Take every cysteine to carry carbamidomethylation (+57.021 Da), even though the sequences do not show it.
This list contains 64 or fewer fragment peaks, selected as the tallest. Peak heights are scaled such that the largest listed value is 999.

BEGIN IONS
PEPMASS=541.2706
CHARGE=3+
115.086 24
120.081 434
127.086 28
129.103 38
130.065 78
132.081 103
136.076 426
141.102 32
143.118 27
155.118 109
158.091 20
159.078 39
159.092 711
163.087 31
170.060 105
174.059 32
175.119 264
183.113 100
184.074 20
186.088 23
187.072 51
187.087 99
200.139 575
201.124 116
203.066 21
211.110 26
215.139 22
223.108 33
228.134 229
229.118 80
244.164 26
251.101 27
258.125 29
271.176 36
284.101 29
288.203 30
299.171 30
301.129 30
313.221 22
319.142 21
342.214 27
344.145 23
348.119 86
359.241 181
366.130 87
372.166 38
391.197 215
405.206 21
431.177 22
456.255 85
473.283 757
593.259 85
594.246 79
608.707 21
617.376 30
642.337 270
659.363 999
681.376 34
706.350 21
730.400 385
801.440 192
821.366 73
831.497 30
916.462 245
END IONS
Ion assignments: Imm-Y (136.076) | y1-17 (158.091) | internal-DA-28 (159.078) | Imm-W (159.092) | y1 (175.119) | internal-NA (186.088) | internal-DA (187.072) | a2 (200.139) | internal-DI-28 (201.124) | internal-SD (203.066) | b2-17 (211.110) | internal-YS-28 (223.108) | b2 (228.134) | internal-DI (229.118) | internal-YS (251.101) | internal-AW (258.125) | y2-17 (271.176) | y2 (288.203) | internal-NAL (299.171) | internal-WN (301.129) | y3-17 (342.214) | internal-DID (344.145) | internal-YSD-18 (348.119) | y3 (359.241) | internal-YSD (366.130) | internal-AWN (372.166) | b3 (391.197) | internal-SDID (431.177) | y4-17 (456.255) | y4 (473.283) | b5 (593.259) | y5-17 (642.337) | y5 (659.363) | b6 (706.350) | y6 (730.400) | y7 (801.440) | b7 (821.366) | y8 (916.462)
Ranking:
1. NLYSDIDAAWNALR [0.99]
Theoretical neutral mass: 1620.7896 Da; Explained intensity: 80%; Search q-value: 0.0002; Protein: palmitoyl-protein hydrolase (NEMVEDRAFT_v1g181382, A7RS48); Position in protein: 140-153; Protein's organism: Nematostella vectensis; Observed mass: 1620.790 Da; Residues the ladder does not order: N1-L2, S4-D5

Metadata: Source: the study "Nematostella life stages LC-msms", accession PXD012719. Species sampled: Nematostella vectensis. Proteins were digested with trypsin. These spectra were measured on Q Exactive. Fragment m/z values are singly charged equivalents where a charge could be assigned, and as recorded otherwise.